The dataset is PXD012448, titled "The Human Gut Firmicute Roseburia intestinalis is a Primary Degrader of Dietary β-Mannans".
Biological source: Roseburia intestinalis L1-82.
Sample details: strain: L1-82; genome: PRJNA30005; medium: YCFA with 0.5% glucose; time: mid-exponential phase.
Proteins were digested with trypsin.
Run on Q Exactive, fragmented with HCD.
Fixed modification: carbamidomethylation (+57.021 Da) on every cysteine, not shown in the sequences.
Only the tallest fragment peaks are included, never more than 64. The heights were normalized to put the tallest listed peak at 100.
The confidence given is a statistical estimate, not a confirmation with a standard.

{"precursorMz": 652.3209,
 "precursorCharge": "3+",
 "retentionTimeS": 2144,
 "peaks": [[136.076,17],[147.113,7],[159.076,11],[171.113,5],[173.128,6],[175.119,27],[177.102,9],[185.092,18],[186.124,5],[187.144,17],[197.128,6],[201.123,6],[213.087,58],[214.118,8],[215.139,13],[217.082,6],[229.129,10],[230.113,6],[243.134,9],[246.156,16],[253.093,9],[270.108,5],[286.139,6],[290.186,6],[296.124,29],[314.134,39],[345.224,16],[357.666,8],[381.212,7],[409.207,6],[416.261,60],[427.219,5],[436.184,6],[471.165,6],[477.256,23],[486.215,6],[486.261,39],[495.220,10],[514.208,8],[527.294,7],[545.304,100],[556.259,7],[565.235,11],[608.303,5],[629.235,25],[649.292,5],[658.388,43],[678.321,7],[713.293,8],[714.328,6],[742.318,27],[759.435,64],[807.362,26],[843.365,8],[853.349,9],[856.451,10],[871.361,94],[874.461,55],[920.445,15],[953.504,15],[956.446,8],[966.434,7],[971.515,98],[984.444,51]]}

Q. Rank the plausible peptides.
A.
  SAAM[Oxidation]HDLELPDTLEAVAR, near certain

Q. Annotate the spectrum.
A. 175.119 = y1; 246.156 = y2; 345.224 = y3; 416.261 = y4; 545.304 = y5; 658.388 = y6; 759.435 = y7; 874.461 = y8; 971.515 = y9; 486.261 = y9(2+); 159.076 = b2; 230.113 = b3; 514.208 = b5; 629.235 = b6; 742.318 = b7; 871.361 = b8; 436.184 = b8(2+); 984.444 = b9; 649.292 = b12(2+); 229.129 = y2-NH3; 527.294 = y5-H2O; 856.451 = y8-H2O; 953.504 = y9-H2O; 477.256 = y9-H2O(2+); 565.235 = b6-CH4SO; 678.321 = b7-CH4SO; 807.362 = b8-CH4SO; 853.349 = b8-H2O; 920.445 = b9-CH4SO; 966.434 = b9-H2O; 486.215 = a5; 714.328 = a7; 843.365 = a8; 956.446 = a9; 171.113 = internal AV; 185.092 = internal PD-CO; 187.144 = internal TL-CO; 197.128 = internal TL-H2O; 213.087 = internal PD; 215.139 = internal TL; 217.082 = internal DT; 243.134 = internal LE; 253.093 = internal HD; 296.124 = internal PDT-H2O; 314.134 = internal PDT; 427.219 = internal LPDT; 471.165 = internal AM[Oxidation]HD; 495.220 = internal HDLE; 556.259 = internal PDTLE

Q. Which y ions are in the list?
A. y1, y2, y3, y4, y5, y6, y7, y8 and y9.

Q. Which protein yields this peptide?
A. D-3-phosphoglycerate dehydrogenase (pdxB, C7GAG3), residues 38 to 55.

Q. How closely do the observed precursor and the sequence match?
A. Since the calculated m/z is 652.3228, the error works out to -2.9 ppm.

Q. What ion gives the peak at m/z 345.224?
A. The identity of the m/z 345.224 peak is y3: the last 3 residues (VAR), charge 1+.